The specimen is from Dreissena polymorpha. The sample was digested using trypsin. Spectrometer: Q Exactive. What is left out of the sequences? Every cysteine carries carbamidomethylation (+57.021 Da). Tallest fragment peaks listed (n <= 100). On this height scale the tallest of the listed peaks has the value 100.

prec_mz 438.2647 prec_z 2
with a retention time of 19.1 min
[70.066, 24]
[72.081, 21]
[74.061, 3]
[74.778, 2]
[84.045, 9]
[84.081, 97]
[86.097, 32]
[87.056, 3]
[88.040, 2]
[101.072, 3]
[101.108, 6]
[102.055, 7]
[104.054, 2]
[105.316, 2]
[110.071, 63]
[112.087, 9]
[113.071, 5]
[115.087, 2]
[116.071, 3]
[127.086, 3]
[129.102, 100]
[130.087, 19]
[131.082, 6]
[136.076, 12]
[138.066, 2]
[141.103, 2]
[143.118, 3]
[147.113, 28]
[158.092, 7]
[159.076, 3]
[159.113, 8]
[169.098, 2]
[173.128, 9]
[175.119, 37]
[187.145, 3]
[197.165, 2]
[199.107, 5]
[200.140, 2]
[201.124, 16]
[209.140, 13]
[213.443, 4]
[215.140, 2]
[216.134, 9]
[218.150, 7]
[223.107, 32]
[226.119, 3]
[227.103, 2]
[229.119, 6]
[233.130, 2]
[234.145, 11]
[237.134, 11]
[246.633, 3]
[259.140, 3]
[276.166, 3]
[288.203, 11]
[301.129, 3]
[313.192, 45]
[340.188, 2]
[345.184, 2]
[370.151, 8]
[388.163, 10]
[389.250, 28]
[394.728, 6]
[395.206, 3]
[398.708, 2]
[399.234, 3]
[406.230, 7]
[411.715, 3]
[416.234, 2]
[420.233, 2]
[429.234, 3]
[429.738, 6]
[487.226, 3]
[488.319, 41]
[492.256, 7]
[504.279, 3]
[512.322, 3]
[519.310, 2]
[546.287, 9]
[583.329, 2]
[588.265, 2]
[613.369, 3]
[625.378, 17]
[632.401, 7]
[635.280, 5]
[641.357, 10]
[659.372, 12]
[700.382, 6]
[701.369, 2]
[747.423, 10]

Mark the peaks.
y1 +K	147.113
y2 +A	218.150
y4 +ST	406.230
y5 +I	519.310
y6 +L	632.401
y7 +D	747.423
y1-H2O	129.102
y1-NH3	130.087
y2-H2O	200.140
y2-NH3	201.124
b2-H2O	226.119
b2-NH3	227.103
b3-NH3	340.188
b6-NH3	641.357
a1	101.108
a2	216.134
T immonium	74.061
K-NH3 immonium	84.081
L/I immonium	86.097
D immonium	88.040

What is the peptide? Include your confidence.
KDLISTAK
Estimated probability: 0.99
Apparently also in the isolation window: SYHVITR (2+, m/z 438.24): y1 175.119, y2 276.166, b3 388.163, y3 389.250, y4 488.319, y5 625.378